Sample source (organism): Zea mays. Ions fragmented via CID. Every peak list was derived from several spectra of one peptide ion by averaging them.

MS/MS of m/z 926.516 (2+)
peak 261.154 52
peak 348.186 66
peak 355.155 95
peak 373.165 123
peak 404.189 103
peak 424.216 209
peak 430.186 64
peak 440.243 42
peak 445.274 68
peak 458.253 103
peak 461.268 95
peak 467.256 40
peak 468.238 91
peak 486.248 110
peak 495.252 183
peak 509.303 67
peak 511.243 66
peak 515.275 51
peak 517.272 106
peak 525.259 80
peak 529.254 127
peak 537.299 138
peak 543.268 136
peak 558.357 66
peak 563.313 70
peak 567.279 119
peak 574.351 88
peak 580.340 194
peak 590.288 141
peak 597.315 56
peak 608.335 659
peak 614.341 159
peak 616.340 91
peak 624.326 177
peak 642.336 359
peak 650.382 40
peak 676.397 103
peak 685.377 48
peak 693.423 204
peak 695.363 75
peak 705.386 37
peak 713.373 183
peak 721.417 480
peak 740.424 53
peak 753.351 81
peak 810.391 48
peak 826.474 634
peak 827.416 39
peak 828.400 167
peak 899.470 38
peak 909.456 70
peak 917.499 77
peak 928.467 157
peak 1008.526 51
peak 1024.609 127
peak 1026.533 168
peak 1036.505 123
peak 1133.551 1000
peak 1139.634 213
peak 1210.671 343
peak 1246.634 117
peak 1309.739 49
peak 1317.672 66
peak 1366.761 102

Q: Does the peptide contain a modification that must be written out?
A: Yes (carbamidomethylation on C16).

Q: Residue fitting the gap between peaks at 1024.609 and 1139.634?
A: The observed gap, 115.025, agrees with the residue mass of aspartate (D), 115.027.

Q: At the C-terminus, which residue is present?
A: Lysine, K.

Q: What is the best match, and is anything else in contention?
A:
  LDGSLGVADVVPIVLC(+57.02)PK (99%)

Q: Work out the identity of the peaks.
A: 355.155 (b4-H2O) | 373.165 (b4) | 404.189 (y3) | 458.253 (a5) | 468.238 (b5-H2O) | 486.248 (b5) | 515.275 (a6) | 517.272 (y4) | 525.259 (b6-H2O) | 543.268 (b6) | 614.341 (a7) | 616.340 (y5) | 624.326 (b7-H2O) | 642.336 (b7) | 685.377 (a8) | 695.363 (b8-H2O) | 713.373 (b8) | 740.424 (y14 2+) | 810.391 (b9-H2O) | 826.474 (y7) | 828.400 (b9) | 909.456 (b10-H2O) | 917.499 (precursor-H2O 2+) | 1008.526 (b11-H2O) | 1024.609 (y9) | 1026.533 (b11) | 1139.634 (y10) | 1210.671 (y11) | 1309.739 (y12) | 1366.761 (y13)

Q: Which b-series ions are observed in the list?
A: b4, b5, b6, b7, b8, b9 and b11.